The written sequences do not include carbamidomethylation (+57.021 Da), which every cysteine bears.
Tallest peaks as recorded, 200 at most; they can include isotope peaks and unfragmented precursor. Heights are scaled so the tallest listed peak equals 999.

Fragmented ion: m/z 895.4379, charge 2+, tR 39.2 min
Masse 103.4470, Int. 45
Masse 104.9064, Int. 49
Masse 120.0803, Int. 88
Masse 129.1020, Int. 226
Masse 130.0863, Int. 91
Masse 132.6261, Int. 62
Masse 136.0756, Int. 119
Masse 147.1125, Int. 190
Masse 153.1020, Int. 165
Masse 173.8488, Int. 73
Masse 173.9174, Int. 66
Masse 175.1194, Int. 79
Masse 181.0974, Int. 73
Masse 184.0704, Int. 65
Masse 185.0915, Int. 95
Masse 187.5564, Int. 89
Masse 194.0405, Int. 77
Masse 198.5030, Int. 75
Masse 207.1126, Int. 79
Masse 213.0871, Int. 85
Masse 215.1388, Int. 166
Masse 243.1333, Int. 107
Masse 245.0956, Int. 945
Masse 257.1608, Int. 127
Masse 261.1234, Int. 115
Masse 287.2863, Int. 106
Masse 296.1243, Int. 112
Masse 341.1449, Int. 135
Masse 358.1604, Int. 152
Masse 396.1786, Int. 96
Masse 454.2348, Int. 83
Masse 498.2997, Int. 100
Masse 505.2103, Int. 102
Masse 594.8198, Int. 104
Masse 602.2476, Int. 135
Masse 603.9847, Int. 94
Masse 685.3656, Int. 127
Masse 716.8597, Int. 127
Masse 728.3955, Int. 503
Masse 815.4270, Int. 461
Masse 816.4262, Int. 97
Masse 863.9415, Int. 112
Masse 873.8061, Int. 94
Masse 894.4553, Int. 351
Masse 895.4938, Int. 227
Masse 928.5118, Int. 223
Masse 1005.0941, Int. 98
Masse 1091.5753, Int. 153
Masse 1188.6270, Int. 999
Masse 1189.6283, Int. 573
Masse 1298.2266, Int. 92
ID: LEDPM[Oxidation]PYLSPDQLQK
P(correct): 99%
Modified residues: oxidation on M5; Molecular formula: C79H124N18O27S; Calculated mass: 1788.8604 Da; Species: Prevotella intermedia
Fragment ions: y1 at 147.11; y6 at 728.40; y7 at 815.43; y8 at 928.51; y9 at 1091.58; y10 at 1188.63; y10++ at 594.82; y12++ at 716.86; b2 at 243.13; b3 at 358.16; b5 at 602.25; y1-H2O at 129.10; y1-NH3 at 130.09; y2-H2O at 257.16; a2 at 215.14; int(SP) at 185.09; int(DP) at 213.09; int(PM[Oxidation]) at 245.10; int(PY) at 261.12; int(PDQ) at 341.14; int(PM[Oxidation]PY) at 505.21; imm(Y) at 136.08; y7 iso1 at 816.43; y10 iso1 at 1189.63

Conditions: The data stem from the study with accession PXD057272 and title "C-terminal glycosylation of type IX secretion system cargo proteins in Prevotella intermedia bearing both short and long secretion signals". Organism of origin: Prevotella intermedia ATCC 25611 = DSM 20706. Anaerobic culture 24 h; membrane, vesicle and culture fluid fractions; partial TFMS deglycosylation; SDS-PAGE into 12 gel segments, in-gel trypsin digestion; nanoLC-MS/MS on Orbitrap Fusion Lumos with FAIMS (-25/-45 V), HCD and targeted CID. Sample conditions: strain: ATCC 25611; medium: brain-heart infusion and tryptic soy broth with hemin, vitamin K and cysteine; time: 24 h growth. The proteins had been digested by trypsin. The instrument in this experiment was Orbitrap Fusion Lumos.